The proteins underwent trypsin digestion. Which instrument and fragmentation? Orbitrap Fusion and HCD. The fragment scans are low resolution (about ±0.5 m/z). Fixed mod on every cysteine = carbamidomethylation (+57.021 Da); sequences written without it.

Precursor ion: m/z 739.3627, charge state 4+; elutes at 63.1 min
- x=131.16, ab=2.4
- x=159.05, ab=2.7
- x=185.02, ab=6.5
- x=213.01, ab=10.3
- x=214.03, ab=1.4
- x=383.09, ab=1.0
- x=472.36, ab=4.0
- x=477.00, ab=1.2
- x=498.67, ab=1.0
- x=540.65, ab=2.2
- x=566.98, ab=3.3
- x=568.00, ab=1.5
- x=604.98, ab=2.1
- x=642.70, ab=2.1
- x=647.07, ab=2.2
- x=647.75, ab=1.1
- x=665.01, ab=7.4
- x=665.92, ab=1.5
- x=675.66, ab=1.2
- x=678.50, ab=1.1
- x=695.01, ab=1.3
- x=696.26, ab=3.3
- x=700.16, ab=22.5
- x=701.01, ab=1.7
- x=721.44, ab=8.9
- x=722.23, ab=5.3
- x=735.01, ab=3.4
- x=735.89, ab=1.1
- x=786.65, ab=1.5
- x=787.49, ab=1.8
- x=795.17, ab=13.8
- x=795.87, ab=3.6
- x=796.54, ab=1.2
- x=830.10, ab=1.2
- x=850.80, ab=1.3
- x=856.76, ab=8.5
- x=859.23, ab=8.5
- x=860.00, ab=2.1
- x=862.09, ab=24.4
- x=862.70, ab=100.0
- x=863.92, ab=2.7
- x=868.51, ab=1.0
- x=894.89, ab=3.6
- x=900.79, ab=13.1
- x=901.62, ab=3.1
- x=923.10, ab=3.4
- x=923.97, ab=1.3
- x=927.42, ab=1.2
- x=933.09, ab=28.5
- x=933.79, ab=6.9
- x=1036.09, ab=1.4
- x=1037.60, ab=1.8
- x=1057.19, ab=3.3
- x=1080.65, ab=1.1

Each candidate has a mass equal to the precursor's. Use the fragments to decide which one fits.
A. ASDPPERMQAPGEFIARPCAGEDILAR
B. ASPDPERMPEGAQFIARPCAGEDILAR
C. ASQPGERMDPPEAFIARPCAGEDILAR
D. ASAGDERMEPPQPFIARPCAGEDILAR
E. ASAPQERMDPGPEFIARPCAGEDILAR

B, sequence ASPDPERMPEGAQFIARPCAGEDILAR. The counts of b and y ions that match are 14 for A, 16 for B, 11 for C, 8 for D and 9 for E.

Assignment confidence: 99%
Peak annotations: y4 472.36, y12^2 665.01, y13^2 +I 721.44, y14^2 +F 795.17, y15^2 +Q 859.23, y17^2 +GA 923.10, y23^3 862.09, y24^3 +D 900.79, y25^3 +P 933.09, b2 +AS 159.05, a2 131.16